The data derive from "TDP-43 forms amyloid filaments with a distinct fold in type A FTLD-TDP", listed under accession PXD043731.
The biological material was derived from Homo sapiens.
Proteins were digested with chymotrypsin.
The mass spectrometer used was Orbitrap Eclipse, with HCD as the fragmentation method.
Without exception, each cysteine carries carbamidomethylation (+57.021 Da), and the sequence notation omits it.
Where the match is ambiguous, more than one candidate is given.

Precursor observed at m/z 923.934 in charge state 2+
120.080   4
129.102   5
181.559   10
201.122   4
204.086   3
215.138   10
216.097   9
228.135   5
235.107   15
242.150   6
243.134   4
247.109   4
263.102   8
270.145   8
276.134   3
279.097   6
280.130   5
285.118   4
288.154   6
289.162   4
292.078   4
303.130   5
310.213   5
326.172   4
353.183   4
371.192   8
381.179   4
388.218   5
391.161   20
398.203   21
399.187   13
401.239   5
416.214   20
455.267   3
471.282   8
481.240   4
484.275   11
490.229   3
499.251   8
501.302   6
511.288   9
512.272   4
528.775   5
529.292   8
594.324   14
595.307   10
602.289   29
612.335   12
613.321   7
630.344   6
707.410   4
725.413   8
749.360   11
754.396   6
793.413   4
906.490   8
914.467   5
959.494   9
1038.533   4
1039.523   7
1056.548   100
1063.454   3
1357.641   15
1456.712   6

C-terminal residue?
R = arginine.

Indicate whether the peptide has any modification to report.
No reportable modification.

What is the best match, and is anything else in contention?
DFQVGEDPPLFPSENR
Certainty: very high, 99%

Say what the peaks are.
y9: 1056.55
y5: 602.29
b3: 391.16
a2: 235.11
y12: 1357.64
y6: 749.36
y8: 959.49
b2: 263.10
y9-NH3: 1039.52
y13: 1456.71
y9^2+: 528.78
internal-QV: 228.14
y9-H2O: 1038.53
y2: 289.16
F immonium: 120.08
internal-FQ: 276.13
b4: 490.23
internal-PPLF: 455.27

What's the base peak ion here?
m/z 1056.548 is assigned as y9, that is, the last 9 residues (PPLFPSENR), charge 1+.

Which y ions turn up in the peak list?
y2, y5, y6, y8, y9, y12 and y13.

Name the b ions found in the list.
b2, b3 and b4.

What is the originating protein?
Transmembrane emp24 domain-containing protein 7 (TMED7, Q9Y3B3), residues 125 to 140; the same sequence is also encoded elsewhere (other genes: 1).